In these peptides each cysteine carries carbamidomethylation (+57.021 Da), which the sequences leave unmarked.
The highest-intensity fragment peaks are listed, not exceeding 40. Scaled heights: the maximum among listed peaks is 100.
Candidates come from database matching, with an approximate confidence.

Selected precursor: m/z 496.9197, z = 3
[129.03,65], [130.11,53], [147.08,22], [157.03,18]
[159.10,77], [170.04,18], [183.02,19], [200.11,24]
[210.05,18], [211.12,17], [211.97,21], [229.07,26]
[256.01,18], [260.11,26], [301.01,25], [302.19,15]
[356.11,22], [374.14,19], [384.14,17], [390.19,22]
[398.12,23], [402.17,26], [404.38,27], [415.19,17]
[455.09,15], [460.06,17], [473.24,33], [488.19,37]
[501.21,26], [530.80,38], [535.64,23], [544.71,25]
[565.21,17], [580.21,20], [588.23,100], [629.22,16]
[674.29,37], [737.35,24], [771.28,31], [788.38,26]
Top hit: KASDADLNWNNLK
Confidence: secure
Error: +0.3 ppm | Matched intensity: 50% | Measured neutral mass: 1487.737 Da | Termini: one end was not made by the enzyme
Peak labels:
[129.03,65] <y1-H2O>, [130.11,53] <n/a>, [147.08,22] <y1>, [157.03,18] <n/a>
[159.10,77] <Imm-W>, [170.04,18] <n/a>, [183.02,19] <n/a>, [200.11,24] <b2>
[210.05,18] <n/a>, [211.12,17] <n/a>, [211.97,21] <n/a>, [229.07,26] <n/a>
[256.01,18] <n/a>, [260.11,26] <y2>, [301.01,25] <n/a>, [302.19,15] <n/a>
[356.11,22] <n/a>, [374.14,19] <y3 or a4>, [384.14,17] <b4-H2O>, [390.19,22] <n/a>
[398.12,23] <n/a>, [402.17,26] <b4>, [404.38,27] <n/a>, [415.19,17] <n/a>
[455.09,15] <n/a>, [460.06,17] <n/a>, [473.24,33] <b5>, [488.19,37] <y4>
[501.21,26] <b9²⁺>, [530.80,38] <n/a>, [535.64,23] <n/a>, [544.71,25] <y9²⁺>
[565.21,17] <n/a>, [580.21,20] <n/a>, [588.23,100] <b6>, [629.22,16] <n/a>
[674.29,37] <y5>, [737.35,24] <n/a>, [771.28,31] <n/a>, [788.38,26] <y6>

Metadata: Digested with trypsin. Fragmentation method: HCD. Expect fragment mass errors of up to 0.5 m/z.